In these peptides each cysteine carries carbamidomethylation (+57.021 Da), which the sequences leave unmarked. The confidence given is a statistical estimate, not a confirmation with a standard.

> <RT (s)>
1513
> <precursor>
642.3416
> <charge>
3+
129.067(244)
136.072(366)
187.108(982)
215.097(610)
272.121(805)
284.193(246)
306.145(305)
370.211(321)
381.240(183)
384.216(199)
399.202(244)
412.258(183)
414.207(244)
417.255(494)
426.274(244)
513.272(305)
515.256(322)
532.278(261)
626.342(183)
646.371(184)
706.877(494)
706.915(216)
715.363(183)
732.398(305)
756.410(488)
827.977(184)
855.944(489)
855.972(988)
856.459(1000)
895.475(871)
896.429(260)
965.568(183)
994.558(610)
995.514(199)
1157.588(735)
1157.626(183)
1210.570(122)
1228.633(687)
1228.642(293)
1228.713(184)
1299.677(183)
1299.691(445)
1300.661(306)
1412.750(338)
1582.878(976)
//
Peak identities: y3+ 417.255; y4+ 532.278; y6+ 732.398; y7+ 895.475; y9+ 1157.588; y10+ 1228.633; y11+ 1299.677; y12+ 1412.750; y12++ 706.877; y13++ 756.410; y14+ 1582.878; y16++ 855.972; b3+ 272.121; b6+ 513.272; b7+ 626.342; y4-NH3+ 515.256; y6-NH3+ 715.363; a2+ 187.108; internal GA 129.067; internal AAY 306.145
Best candidate: DVGAAVLAAYVYSLDNKR, 99%
Modifications: none
Formula: C86H137N23O27
Precursor error: -1.3 ppm
Intensity explained: 57%
Cleavages seen: 12 of 17
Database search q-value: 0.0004
Order not fixed by the main ion series: D1-V2, Y10-V11, S13-L14, N16-R18

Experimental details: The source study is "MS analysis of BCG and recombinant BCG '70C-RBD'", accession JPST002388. The sample: organism: Mycobacterium bovis BCG; medium: Sauton medium; extract: SDS-PAGE gel band, in-gel trypsin digest. Proteins were proteolysed with trypsin. Spectrometer: TripleTOF 5600.